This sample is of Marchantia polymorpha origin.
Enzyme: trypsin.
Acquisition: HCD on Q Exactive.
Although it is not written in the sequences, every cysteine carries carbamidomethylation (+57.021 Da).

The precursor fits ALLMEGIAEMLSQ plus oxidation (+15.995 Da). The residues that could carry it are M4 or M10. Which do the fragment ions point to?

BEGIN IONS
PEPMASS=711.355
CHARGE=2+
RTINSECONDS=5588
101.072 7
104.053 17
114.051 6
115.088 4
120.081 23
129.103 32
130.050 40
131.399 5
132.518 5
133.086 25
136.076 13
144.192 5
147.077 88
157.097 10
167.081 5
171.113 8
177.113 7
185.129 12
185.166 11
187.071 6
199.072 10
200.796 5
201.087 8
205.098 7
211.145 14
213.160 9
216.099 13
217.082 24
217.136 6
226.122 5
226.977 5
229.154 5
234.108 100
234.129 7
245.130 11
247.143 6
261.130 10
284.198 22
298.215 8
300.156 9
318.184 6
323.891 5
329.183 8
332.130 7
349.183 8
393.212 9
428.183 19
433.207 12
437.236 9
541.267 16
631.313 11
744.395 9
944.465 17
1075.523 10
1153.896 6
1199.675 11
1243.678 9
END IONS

The site is M4: ALLM(+15.99)EGIAEMLSQ. The evidence from b(6) at 631.313, b(7) at 744.395 and b(9) at 944.465 fits M4 and not M10.

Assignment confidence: high
Assignments: 234.108 (y(2)), 147.077 (y(1)), 130.050 (y(1)-NH3), 217.082 (y(2)-NH3), 944.465 (b(9)), 104.053 (immonium M), 216.099 (y(2)-H2O), 185.129 (b(2)), 631.313 (b(6)), 245.130 (internal ML), 1075.523 (b(10)), 744.395 (b(7)), 300.156 (internal EGI), 329.183 (y(3)-H2O), 171.113 (internal GI), 201.087 (internal AE), 298.215 (b(3)), 101.072 (immonium Q), 332.130 (internal AEM), 217.136 (internal ML-CO), 187.071 (internal EG)